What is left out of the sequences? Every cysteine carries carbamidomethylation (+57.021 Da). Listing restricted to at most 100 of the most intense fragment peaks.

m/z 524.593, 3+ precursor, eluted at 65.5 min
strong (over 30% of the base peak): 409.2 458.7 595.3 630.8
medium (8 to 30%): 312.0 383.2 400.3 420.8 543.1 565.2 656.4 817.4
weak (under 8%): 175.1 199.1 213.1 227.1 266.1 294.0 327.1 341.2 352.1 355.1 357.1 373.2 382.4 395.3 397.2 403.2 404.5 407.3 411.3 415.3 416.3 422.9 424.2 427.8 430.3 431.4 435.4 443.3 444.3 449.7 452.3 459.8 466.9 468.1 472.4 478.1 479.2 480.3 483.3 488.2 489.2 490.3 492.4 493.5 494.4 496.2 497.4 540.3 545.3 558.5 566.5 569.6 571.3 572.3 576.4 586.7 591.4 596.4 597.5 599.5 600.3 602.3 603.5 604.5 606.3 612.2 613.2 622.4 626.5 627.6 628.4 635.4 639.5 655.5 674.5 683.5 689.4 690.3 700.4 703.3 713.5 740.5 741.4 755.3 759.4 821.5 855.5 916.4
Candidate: (-17.03)-QSLACIVNYHLDR, probability 99%
Calculated monoisotopic mass: 1570.7562 Da | Precursor neutral mass: 1570.757 Da | Order not shown by the fragments: Q1-L3, L11-R13
Ions assigned: 595.3 is y9^2, 458.7 is y7^2, 630.8 is y10^2, 409.2 is y6^2, 383.2 is b4, 312.0 is b3, 543.1 is b5, 400.3 is y6-H2O^2, 420.8 is y10^3, 656.4 is b6, 817.4 is y6, 755.3 is b7, 540.3 is y4, 703.3 is y5, 403.2 is y3

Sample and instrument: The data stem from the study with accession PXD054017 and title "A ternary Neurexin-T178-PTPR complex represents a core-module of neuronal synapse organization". Organisms in this study: Mus musculus and Rattus norvegicus. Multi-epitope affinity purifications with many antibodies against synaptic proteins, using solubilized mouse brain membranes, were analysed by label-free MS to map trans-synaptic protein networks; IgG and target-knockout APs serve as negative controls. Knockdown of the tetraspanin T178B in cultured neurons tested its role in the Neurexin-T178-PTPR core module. Recorded for this sample: material: brain membrane fraction; treatment: affinity purification with anti-NRX1-3; method: Orbitrap Elite, CID top10. Enzyme used for proteolysis: trypsin. Dissociation method: CID. Fragments were measured at unit resolution, so match them within 0.5 m/z.